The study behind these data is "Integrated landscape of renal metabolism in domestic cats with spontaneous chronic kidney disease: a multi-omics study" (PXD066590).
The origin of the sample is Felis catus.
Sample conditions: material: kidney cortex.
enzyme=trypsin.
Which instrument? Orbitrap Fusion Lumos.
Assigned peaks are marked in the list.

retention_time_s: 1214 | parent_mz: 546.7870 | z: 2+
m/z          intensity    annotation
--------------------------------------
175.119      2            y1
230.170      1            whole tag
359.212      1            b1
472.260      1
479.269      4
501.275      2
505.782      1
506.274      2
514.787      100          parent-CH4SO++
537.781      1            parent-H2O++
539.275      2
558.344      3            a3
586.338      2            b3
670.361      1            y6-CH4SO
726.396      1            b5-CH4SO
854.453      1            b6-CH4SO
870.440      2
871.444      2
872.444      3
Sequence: [TMT6plex]-ELNM[Oxidation]GQR
Probability: 0.90
Molecular formula: C41[13C]4H78N13[15N]O15S; Calculated mass: 1091.5596 Da; Bond coverage: 3 of 6; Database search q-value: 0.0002; Stretches of unproven order: L2-N3, M4-Q6